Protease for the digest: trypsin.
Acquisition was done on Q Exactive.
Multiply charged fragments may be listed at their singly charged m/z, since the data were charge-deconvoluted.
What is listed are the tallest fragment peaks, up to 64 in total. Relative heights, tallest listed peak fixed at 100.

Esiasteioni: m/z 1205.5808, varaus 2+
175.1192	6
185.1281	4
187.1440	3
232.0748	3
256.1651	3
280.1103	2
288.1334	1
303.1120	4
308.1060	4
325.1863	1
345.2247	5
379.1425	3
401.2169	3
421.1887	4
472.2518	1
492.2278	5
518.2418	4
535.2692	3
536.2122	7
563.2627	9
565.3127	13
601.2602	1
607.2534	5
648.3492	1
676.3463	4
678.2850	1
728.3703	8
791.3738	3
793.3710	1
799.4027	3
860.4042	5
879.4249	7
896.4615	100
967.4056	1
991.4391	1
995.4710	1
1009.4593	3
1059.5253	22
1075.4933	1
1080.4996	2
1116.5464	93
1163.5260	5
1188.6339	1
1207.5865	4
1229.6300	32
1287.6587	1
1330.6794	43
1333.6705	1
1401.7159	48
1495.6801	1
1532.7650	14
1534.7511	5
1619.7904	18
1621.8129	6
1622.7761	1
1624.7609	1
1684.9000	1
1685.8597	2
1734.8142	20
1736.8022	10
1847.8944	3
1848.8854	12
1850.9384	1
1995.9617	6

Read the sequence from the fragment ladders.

The precursor's neutral mass is 2409.147 Da, given m/z 1205.5808 and charge 2+.

Reading from the C-terminal end, the y series starts at water plus a proton (19.018):
y1 175.1192: +156.1014 = R
y3 345.2247: +170.1055 = a gap consistent with A + V, or G + L/I
y5 565.3127: +220.0880 = a gap consistent with G + Y
y6 728.3703: +163.0576 = Y
y7 799.4027: +71.0324 = A
y8 896.4615: +97.0588 = P
y9 1059.5253: +163.0638 = Y
y10 1116.5464: +57.0211 = G
y11 1229.6300: +113.0836 = L/I
y12 1330.6794: +101.0494 = T
y13 1401.7159: +71.0365 = A
y14 1532.7650: +131.0491 = M
y15 1619.7904: +87.0254 = S
y16 1734.8142: +115.0238 = D
y17 1847.8944: +113.0802 = L/I
Intact peptide (MH+) less the final y ion: 562.26 = a gap, left open

b ions read from the N-terminal end; the starting point is a proton (1.007):
b2 185.1281: +184.1208 = a gap consistent with A + L/I
b3 256.1651: +71.0370 = A
b5 563.2627: +307.0976 = a gap consistent with C(+57.02) + F
b6 676.3463: +113.0836 = L/I
b7 791.3738: +115.0275 = D

Reading, N- to C-terminus: <gap 184.1208>A<gap 307.0976>LDSMATLGYPAY<gap 220.0880><gap 170.1055>R (unresolved stretches are given as masses). I and L are not distinguished.

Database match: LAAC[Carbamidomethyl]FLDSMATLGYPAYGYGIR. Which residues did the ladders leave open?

184.1208 Da is LA, whose residues add up to 184.121.
307.0976 Da is C[Carbamidomethyl]F, whose residues add up to 307.099.
220.0880 Da is GY, whose residues add up to 220.085.
170.1055 Da is GI, whose residues add up to 170.106.
The peptide's calculated mass is 2409.150 Da.

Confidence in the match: 99%
Fragment annotation: 175.1192 [y1 +R] | 345.2247 [y3 +GI] | 565.3127 [y5 +GY] | 728.3703 [y6 +Y] | 799.4027 [y7 +A] | 896.4615 [y8 +P] | 1059.5253 [y9 +Y] | 1116.5464 [y10 +G] | 1229.6300 [y11 +L] | 1330.6794 [y12 +T] | 1401.7159 [y13 +A] | 1532.7650 [y14 +M] | 1619.7904 [y15 +S] | 1734.8142 [y16 +D] | 1847.8944 [y17 +L] | 185.1281 [b2 +LA] | 256.1651 [b3 +A] | 563.2627 [b5 +C[Carbamidomethyl]F] | 676.3463 [b6 +L] | 791.3738 [b7 +D] | 879.4249 [y8-NH3] | 860.4042 [b8-H2O] | 991.4391 [b9-H2O] | 1163.5260 [b11-H2O] | 535.2692 [a5] | 648.3492 [a6] | 232.0748 [AC[Carbamidomethyl] internal] | 280.1103 [C[Carbamidomethyl]F-CO internal] | 303.1120 [AAC[Carbamidomethyl] internal] | 308.1060 [C[Carbamidomethyl]F internal] | 379.1425 [AC[Carbamidomethyl]F internal] | 421.1887 [C[Carbamidomethyl]FL internal] | 492.2278 [AC[Carbamidomethyl]FL internal]